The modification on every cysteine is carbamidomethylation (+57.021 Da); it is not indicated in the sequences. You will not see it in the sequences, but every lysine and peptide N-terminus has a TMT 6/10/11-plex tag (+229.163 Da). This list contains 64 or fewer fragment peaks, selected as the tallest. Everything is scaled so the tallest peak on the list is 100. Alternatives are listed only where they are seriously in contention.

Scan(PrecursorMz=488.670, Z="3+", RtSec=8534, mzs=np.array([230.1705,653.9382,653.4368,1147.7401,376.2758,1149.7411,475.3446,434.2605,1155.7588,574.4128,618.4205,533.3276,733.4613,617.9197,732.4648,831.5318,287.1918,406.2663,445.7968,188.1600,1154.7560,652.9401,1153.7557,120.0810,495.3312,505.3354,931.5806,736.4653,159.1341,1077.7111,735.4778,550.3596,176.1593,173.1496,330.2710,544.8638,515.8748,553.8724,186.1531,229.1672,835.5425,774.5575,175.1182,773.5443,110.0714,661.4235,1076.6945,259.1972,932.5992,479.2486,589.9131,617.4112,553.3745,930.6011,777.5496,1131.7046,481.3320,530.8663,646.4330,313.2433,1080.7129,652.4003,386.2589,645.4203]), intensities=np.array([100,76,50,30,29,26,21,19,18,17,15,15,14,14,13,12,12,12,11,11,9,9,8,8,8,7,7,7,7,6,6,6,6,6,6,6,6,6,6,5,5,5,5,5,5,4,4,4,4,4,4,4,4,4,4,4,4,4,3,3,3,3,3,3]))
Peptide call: GFVKVVK, 0.99
PTMs: only the fixed ones | Formula: C62[13C]12H125N12[15N]3O14 | Theoretical neutral mass: 1462.9844 Da | Bond coverage: 6 of 6 | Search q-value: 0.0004 | Species: Mus musculus | Neutral mass: 1462.988 Da
Ion assignments: 120.08 (imm. F) | 230.17 (tag ion) | 259.20 (a1) | 287.19 (b1) | 376.28 (y1) | 406.27 (a2) | 434.26 (b2) | 445.80 (b4^2+) | 475.34 (y2) | 495.33 (b5^2+) | 505.34 (a3) | 515.87 (y5^2+) | 533.33 (b3) | 544.86 (b6^2+) | 574.41 (y3)

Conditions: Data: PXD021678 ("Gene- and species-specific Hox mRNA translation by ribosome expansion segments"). The biological source of the sample is Mus musculus. Sample conditions: strain: C3H/10T1/2; material: cell lysate; extract: 4xS1m aptamer RNA pulldown, RNase A eluate. Proteins were cut into peptides with trypsin. Fragmentation by HCD; spectra measured on LTQ Orbitrap Elite.